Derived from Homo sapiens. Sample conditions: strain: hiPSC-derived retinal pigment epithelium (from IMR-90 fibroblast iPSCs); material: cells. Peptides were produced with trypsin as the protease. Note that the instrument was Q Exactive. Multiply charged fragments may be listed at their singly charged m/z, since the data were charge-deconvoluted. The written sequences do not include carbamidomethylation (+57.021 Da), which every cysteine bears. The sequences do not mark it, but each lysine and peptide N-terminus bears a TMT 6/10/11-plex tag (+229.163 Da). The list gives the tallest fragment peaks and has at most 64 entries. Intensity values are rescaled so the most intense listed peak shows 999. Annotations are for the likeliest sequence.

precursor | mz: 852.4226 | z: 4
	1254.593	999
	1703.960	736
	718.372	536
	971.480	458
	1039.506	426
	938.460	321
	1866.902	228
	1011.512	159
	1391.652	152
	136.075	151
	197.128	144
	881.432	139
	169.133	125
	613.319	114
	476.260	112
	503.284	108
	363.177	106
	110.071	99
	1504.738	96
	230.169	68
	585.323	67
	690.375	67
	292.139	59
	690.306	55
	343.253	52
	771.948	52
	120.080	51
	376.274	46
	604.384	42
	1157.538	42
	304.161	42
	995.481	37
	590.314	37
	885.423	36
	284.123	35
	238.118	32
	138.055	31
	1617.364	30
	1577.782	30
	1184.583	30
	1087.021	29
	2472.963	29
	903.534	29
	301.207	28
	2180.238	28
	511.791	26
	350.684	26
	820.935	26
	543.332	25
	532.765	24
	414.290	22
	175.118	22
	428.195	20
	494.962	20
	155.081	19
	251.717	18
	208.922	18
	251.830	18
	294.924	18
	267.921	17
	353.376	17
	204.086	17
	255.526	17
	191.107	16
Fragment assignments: y1+ at 175.118, y2+ at 304.161, y6+ at 690.306, y9+ at 971.480, y11+ at 1157.538, y12+ at 1254.593, y13+ at 1391.652, y14+ at 1504.738, y17++ at 885.423, y18+ at 1866.902, y23++ at 1184.583, b1+ at 343.253, b2+ at 503.284, b3+ at 590.314, b4+ at 718.372, b5+ at 881.432, b6+ at 938.460, b7+ at 1039.506, a4+ at 690.375, a7+ at 1011.512, int. PG at 155.081, int. PV-CO at 169.133, int. PV at 197.128, int. PGE at 284.123, int. PGH at 292.139, int. APGH at 363.177, int. PGHAL at 476.260, int. PGHALH at 613.319, imm(H) at 110.071, imm(F) at 120.080, imm(Y) at 136.075, intact tag at 230.169
Peptide matches:
- LCSQYGTPVFSAPGHALHPGEPALGEAEER 0.99
Error: -0.1 ppm
Cleavages seen: 17 of 29
Taxon: Homo sapiens
Measured neutral mass: 3405.661 Da
Residues the ladder does not order: P8-A12, G14-A16, G20-E21, P22-L24, G25-E28